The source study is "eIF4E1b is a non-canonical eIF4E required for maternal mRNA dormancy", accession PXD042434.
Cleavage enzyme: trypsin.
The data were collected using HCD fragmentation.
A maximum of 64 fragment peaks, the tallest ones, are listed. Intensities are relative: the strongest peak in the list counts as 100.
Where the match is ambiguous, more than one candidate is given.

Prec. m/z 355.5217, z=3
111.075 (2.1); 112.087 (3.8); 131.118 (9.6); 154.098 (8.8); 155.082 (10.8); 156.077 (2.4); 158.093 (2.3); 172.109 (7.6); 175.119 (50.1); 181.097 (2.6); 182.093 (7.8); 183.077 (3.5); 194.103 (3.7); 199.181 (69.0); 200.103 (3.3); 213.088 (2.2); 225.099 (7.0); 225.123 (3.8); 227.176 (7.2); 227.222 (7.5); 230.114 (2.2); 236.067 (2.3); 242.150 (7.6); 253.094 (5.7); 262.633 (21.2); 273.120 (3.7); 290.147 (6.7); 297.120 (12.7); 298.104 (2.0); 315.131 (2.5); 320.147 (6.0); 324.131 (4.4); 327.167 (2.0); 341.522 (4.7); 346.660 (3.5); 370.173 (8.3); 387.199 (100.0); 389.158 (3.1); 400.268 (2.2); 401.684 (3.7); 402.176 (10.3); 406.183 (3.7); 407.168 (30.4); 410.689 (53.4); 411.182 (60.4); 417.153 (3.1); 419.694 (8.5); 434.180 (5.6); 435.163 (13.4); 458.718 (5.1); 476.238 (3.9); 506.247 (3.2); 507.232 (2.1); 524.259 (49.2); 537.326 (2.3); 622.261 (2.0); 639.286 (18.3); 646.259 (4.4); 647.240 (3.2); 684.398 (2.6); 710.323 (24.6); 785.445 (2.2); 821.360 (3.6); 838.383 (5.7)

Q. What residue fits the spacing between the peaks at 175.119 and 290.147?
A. Subtraction gives 115.028, which matches the residue mass of aspartate (D) (115.027).

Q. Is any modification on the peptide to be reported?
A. The answer is no.

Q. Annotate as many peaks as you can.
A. 175.119 y1 +R, 290.147 y2 +D, 387.199 y3 +P, 194.103 y3++, 524.259 y4 +H, 262.633 y4++, 639.286 y5 +D, 320.147 y5++, 710.323 y6 +A, 838.383 y7 +Q, 419.694 y7++, 476.238 y8++ +I, 227.176 b2 +LI, 158.093 y1-NH3, 273.120 y2-NH3, 370.173 y3-NH3, 506.247 y4-H2O, 507.232 y4-NH3, 622.261 y5-NH3, 346.660 y6-H2O++, 821.360 y7-NH3, 410.689 y7-H2O++, 411.182 y7-NH3++, 199.181 a2, 172.109 internal-QA-CO, 200.103 internal-QA, 213.088 internal-PD, 225.099 internal-DH-CO, 242.150 internal-IQ, 253.094 internal-DH, 315.131 internal-QAD, 324.131 internal-ADH, 112.087 Imm-R-NH3

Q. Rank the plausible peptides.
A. LIQADHPDR, very high, 99%

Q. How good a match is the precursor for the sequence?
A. The computed m/z is 355.5210; the error is therefore +2.1 ppm.